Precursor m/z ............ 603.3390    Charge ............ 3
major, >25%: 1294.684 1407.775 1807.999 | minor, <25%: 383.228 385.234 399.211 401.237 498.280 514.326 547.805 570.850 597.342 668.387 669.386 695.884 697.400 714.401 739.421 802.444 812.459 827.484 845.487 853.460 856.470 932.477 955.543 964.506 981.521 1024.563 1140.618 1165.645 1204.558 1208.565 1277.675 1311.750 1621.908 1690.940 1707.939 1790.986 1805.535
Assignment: VSK[hydroxyisobutyryl]IEALQNAAVVHSR
Estimated probability: 80%
Peak identities: 399.211 = y3, 498.280 = y4, 597.342 = y5, 668.387 = y6, 739.421 = y7, 853.460 = y8, 981.521 = y9, 547.805 = y10++, 1165.645 = y11, 1294.684 = y12, 1407.775 = y13, 1621.908 = y14, 401.237 = b3, 514.326 = b4, 714.401 = b6, 827.484 = b7, 955.543 = b8, 1140.618 = b10, 964.506 = y9-NH3, 1277.675 = y12-NH3, 695.884 = y13-NH3++, 802.444 = y14-H2O++, 1690.940 = y15-H2O, 383.228 = b3-H2O, 1807.999 = precursor

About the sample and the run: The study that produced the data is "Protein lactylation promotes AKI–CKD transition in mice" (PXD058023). Sample source (organism): Mus musculus. The sample: material: kidney. Digest: trypsin. The instrument used was timsTOF Pro. Charge deconvolution was applied to those fragments whose charge was readable.